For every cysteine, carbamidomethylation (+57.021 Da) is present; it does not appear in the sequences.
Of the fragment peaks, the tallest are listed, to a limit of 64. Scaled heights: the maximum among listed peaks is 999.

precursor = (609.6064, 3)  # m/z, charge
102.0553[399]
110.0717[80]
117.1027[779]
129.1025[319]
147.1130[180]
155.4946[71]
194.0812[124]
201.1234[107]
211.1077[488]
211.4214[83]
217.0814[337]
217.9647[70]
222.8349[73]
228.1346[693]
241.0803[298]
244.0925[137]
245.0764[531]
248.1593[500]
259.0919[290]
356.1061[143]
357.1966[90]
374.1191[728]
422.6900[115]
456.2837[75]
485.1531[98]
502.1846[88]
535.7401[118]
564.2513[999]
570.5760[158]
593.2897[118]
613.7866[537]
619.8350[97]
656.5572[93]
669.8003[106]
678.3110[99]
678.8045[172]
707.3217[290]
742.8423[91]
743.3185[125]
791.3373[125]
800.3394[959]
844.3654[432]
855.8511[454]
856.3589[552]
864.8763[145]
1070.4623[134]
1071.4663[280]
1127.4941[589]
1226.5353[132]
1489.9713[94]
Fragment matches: 147.1130 y1 +K, 248.1593 y2 +T, 707.3217 y6, 844.3654 y7 +H, 422.6900 y7^2+, 1070.4623 y9 +PE, 535.7401 y9^2+, 1127.4941 y10 +G, 564.2513 y10^2+, 613.7866 y11^2+ +V, 678.3110 y12^2+ +E, 742.8423 y13^2+ +E, 800.3394 y14^2+ +N(deam), 228.1346 b2 +VQ, 129.1025 y1-H2O, 669.8003 y12-NH3^2+, 791.3373 y14-H2O^2+, 855.8511 y15-NH3^2+, 211.1077 b2-NH3, 217.0814 int N(deam)E-CO, 241.0803 int EE-H2O, 244.0925 int QN(deam), 245.0764 int N(deam)E, 259.0919 int EE, 356.1061 int N(deam)EE-H2O, 374.1191 int N(deam)EE, 102.0553 imm E, 110.0717 imm H, 856.3589 y15-NH3^2+ isotope
Proposed sequence: VQN(deam)EEVGPEHDSQETK
Confidence: very high, 99%
Formula: C74H115N21O33
Monoisotopic mass: 1825.7966 Da
Protein's organism: Homo sapiens
Stretches of unproven order: V1-Q2, P8-E9, D11-E14

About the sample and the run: The origin of the sample is Homo sapiens. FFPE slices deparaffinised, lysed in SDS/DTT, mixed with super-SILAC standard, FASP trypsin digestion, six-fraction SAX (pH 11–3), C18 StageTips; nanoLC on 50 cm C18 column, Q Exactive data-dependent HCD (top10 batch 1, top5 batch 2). Recorded for this sample: material: formalin-fixed paraffin-embedded tumor tissue; clinical group: diffuse large B-cell lymphoma; mixed: patient tumor and super-SILAC cell line standard; extract: tryptic peptides, strong anion exchange fractionation. The peptides result from digestion with trypsin. Fragmentation = HCD.